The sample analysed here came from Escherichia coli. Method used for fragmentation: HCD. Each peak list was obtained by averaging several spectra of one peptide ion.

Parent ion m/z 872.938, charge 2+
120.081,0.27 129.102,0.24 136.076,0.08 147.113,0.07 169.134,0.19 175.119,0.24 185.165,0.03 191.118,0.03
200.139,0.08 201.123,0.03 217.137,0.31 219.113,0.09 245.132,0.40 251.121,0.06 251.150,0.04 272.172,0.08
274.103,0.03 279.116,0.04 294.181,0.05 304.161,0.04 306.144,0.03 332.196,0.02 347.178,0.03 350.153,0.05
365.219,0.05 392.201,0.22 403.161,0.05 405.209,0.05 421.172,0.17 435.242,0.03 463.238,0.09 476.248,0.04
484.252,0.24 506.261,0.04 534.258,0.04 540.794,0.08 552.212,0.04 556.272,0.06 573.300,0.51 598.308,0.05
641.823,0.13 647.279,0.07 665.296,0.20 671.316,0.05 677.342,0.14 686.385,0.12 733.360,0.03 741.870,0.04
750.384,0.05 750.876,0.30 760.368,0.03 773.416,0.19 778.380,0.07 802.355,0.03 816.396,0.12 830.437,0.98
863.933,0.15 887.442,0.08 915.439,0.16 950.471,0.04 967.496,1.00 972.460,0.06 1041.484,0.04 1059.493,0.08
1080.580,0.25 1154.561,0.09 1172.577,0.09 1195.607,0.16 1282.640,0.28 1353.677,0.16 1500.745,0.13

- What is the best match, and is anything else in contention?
  LMFASDIHGSLPATER
How sure: 99%

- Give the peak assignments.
  120.08 -> F immonium | 175.12 -> y1 | 191.12 -> int FA-CO | 201.12 -> int SL | 217.14 -> a2 | 219.11 -> int FA | 245.13 -> b2 | 251.12 -> int MF-CO | 251.15 -> int IH | 274.10 -> int ASD | 279.12 -> int MF | 304.16 -> y2 | 306.14 -> int FAS | 350.15 -> int MFA | 392.20 -> b3 | 405.21 -> y3 | 421.17 -> int FASD | 435.24 -> a4 | 463.24 -> b4 | 476.25 -> y4 | 484.25 -> y9^2+ | 540.79 -> y10^2+ | 556.27 -> y5-NH3 | 573.30 -> y5 | 598.31 -> y11^2+ | 641.82 -> y12^2+ | 647.28 -> b6-H2O | 665.30 -> b6 | 677.34 -> y13^2+ | 686.39 -> y6 | 741.87 -> y14-H2O^2+ | 750.38 -> a7 | 750.88 -> y14^2+ | 760.37 -> b7-H2O | 773.42 -> y7 | 778.38 -> b7 | 816.40 -> y15^2+ | 830.44 -> y8 | 863.93 -> prec-H2O^2+ | 887.44 -> a8 | 915.44 -> b8 | 950.47 -> y9-NH3 | 967.50 -> y9 | 972.46 -> b9 | 1041.48 -> b10-H2O | 1059.49 -> b10 | 1080.58 -> y10 | 1154.56 -> b11-H2O | 1172.58 -> b11 | 1195.61 -> y11 | 1282.64 -> y12 | 1353.68 -> y13 | 1500.75 -> y14

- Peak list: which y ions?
  y1, y2, y3, y4, y5, y6, y7, y8, y9, y10, y11, y12, y13, y14 and y15.

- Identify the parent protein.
  Phosphodiesterase YfcE (yfcE, P67095), residues 4 to 19.